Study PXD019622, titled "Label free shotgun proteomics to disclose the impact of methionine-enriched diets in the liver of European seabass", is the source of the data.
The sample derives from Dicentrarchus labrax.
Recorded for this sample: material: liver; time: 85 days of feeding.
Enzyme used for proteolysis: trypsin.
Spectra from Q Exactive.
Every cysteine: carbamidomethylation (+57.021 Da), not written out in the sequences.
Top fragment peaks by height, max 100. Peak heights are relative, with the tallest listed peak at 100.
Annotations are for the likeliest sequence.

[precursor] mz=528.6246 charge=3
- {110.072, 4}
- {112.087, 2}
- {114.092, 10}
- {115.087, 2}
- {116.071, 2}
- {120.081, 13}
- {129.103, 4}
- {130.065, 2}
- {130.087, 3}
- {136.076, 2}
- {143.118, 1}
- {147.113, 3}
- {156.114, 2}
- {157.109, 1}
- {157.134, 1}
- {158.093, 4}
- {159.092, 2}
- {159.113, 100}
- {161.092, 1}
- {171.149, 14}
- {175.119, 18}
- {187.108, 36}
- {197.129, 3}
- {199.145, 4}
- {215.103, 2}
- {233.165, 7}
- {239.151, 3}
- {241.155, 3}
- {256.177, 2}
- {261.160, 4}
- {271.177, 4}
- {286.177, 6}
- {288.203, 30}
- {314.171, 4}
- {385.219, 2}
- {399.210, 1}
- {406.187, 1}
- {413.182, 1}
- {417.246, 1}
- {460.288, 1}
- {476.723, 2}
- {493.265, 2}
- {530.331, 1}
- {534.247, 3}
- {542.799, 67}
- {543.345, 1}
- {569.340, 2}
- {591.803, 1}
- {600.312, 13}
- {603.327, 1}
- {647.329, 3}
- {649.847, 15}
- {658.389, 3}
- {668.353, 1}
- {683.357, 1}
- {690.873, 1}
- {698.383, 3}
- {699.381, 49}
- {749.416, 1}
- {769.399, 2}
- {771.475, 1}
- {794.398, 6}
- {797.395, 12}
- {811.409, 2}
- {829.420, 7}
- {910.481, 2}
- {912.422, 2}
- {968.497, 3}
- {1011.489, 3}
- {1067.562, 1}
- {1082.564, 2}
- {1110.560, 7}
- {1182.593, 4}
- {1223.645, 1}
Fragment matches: 175.119 (y1 +R) | 288.203 (y2 +L) | 417.246 (y3 +E) | 603.327 (y4 +W) | 829.420 (y6 +EP) | 493.265 (y7 2+ +R) | 542.799 (y8 2+ +V) | 600.312 (y9 2+ +D) | 649.847 (y10 2+ +V) | 699.381 (y11 2+ +V) | 187.108 (b2 +SV) | 286.177 (b3 +V) | 157.109 (y1-H2O) | 158.093 (y1-NH3) | 271.177 (y2-NH3) | 683.357 (y5-NH3) | 811.409 (y6-H2O) | 968.497 (y7-NH3) | 1067.562 (y8-NH3) | 1182.593 (y9-NH3) | 591.803 (y9-NH3 2+) | 690.873 (y11-NH3 2+) | 159.113 (a2) | 171.149 (internal-VV-CO) | 199.145 (internal-VV) | 215.103 (internal-VD) | 256.177 (internal-VR) | 314.171 (internal-VVD) | 385.219 (internal-VRE) | 413.182 (internal-EPW) | 112.087 (imm(R-NH3)) | 159.092 (imm(W))
Peptide matches:
1. SVVVDVREPWELR | 99%
Mods: none | Molecular formula: C71H114N20O21 | Mass error: +3.3 ppm | Matched intensity: 75% | Observed mass: 1582.852 Da | Residues whose order the peaks leave open: S1-V2, E8-P9